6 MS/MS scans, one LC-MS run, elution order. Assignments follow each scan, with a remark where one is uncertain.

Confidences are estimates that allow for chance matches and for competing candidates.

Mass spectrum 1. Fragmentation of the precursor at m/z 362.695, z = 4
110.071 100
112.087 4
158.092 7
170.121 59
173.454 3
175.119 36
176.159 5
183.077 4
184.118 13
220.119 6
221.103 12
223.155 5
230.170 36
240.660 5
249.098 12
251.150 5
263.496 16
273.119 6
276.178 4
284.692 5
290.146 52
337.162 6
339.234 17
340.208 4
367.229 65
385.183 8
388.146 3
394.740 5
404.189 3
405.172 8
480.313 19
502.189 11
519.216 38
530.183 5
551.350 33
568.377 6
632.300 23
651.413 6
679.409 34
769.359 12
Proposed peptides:
#1 [TMT6plex]-HLAQHLNN[Deamidated]DR - 99%
Explained intensity: 80%; Bonds covered: 9 of 9; Species: Homo sapiens
Peaks accounted for:
110.071: Imm-H
367.229: b1
290.146: y2
519.216: y4
230.170: tag ion
175.119: y1
679.409: b4
551.350: b3
632.300: y5
480.313: b2
339.234: a1
184.118: b1^2
769.359: y6
502.189: y4-NH3
385.183: y6^2
405.172: y3
158.092: y1-NH3
337.162: AQH internal
273.119: y2-NH3
651.413: a4
223.155: HL-CO internal
240.660: b2^2
251.150: HL internal
112.087: Imm-R-NH3
276.178: b3^2
340.208: b4^2
388.146: y3-NH3

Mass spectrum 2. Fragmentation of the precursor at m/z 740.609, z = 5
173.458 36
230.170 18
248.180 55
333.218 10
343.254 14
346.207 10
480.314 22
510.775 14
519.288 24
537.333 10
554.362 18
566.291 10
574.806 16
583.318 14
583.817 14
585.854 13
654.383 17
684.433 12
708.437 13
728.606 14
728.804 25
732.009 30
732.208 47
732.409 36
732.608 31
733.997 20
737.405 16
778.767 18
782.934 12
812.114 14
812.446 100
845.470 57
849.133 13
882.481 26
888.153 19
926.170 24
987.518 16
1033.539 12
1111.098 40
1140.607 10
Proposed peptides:
#1 [TMT6plex]-IHGK[TMT6plex]SQNQVTIHSQDQEHGHK[TMT6plex]ENK[TMT6plex] with an M+3 precursor - 65%
#2 [TMT6plex]-IHGK[TMT6plex]SQN[Deamidated]QVTIHSQDQEHGHK[TMT6plex]ENK[TMT6plex] with an M+2 precursor - 10%
#3 other - 25%
Deamidation and a 13C precursor both add about 1 Da.
Peaks accounted for, assuming the first:
480.314: b2
230.170: tag ion
654.383: y7^2
343.254: b1
585.854: y6^2
782.934: y9^2
537.333: b3

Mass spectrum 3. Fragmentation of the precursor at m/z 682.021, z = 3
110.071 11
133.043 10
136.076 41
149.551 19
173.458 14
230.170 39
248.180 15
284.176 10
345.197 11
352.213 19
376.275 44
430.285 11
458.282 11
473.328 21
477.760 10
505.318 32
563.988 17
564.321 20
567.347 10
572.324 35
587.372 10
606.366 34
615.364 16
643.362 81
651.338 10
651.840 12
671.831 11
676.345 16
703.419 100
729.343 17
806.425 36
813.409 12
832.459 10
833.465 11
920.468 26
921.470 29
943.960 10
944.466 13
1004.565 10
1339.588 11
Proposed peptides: none found

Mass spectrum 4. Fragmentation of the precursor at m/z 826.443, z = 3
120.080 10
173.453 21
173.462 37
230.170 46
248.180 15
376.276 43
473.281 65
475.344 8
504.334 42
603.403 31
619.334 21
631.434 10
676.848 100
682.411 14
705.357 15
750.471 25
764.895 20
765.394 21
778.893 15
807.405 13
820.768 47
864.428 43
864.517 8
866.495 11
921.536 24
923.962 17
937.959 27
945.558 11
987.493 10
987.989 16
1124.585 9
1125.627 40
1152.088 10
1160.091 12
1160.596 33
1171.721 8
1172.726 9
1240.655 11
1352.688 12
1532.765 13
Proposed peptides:
#1 [TMT6plex]-GWK[TMT6plex]DYEN[Deamidated]GFGNFVQK[TMT6plex] - 99%
Explained intensity: 75%; Bonds covered: 10 of 14; Species: Homo sapiens
Peaks accounted for:
676.848: b7^2
473.281: b4^2
820.768: parent-NH3^3
230.170: tag ion
376.276: y1
864.428: b11^2
504.334: y2
1125.627: y8
603.403: y3
937.959: b12^2
750.471: y4
921.536: y6
765.394: K[TMT6plex]DYE internal
619.334: b6^2
987.989: b13^2 iso1
705.357: b8^2
778.893: b9^2
1532.765: y11
807.405: b10^2
1352.688: b7
945.558: b4
1240.655: y9
120.080: Imm-F
987.493: b13^2
864.517: y5

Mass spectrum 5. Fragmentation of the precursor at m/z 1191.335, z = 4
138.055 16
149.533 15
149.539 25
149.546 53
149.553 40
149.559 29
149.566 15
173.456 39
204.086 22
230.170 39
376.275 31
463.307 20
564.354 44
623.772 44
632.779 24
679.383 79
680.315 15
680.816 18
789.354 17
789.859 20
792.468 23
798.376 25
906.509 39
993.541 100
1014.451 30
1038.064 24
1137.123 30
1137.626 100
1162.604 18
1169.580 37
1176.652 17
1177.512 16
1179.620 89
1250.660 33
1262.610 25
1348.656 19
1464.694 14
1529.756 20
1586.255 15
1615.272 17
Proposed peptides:
#1 [TMT6plex]-HMNADTDYSIAEAAFNK[TMT6plex]GETAM[Oxidation]TINGPWAWSNIDTSK[TMT6plex] with an M+1 precursor - 60%
#2 [TMT6plex]-HMNADTDYSIAEAAFNK[TMT6plex]GETAM[Oxidation]TIN[Deamidated]GPWAWSNIDTSK[TMT6plex] - 25%
#3 [TMT6plex]-HMNADTDYSIAEAAFNK[TMT6plex]GETAMTINGPW[Oxidation]AWSNIDTSK[TMT6plex] with an M+1 precursor - 5%
Species: Escherichia coli
Peaks accounted for, assuming the first:
993.541: y7
1179.620: y8
679.383: y4
623.772: b9-H2O^2
564.354: y3
906.509: y6
230.170: tag ion
1169.580: b17^2
1250.660: y9
376.275: y1
1014.451: b7
1262.610: b19^2
798.376: b5
632.779: b9^2
792.468: y5
789.859: b12^2 iso1
463.307: y2
1348.656: b21^2
680.816: b10-H2O^2 iso1
1162.604: y8-NH3
789.354: b12^2
1177.512: b8
680.315: b10-H2O^2
1586.255: b25^2

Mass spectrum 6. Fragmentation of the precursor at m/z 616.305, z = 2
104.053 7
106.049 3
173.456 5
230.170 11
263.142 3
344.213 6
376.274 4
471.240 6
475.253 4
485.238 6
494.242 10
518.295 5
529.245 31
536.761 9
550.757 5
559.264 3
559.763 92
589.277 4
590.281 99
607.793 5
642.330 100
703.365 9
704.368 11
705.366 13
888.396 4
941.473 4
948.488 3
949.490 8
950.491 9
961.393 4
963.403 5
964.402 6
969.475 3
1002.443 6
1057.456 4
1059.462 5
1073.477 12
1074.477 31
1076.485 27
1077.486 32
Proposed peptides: unknown

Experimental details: The sample material stems from Homo sapiens. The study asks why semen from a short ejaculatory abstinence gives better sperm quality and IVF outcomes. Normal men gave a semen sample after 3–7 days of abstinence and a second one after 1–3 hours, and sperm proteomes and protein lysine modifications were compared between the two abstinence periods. Conditions of this sample: material: sperm from semen; clinical group: normal. The peptides come from proteins digested with trypsin. Instrument used: Orbitrap Fusion. Fragmentation used: HCD.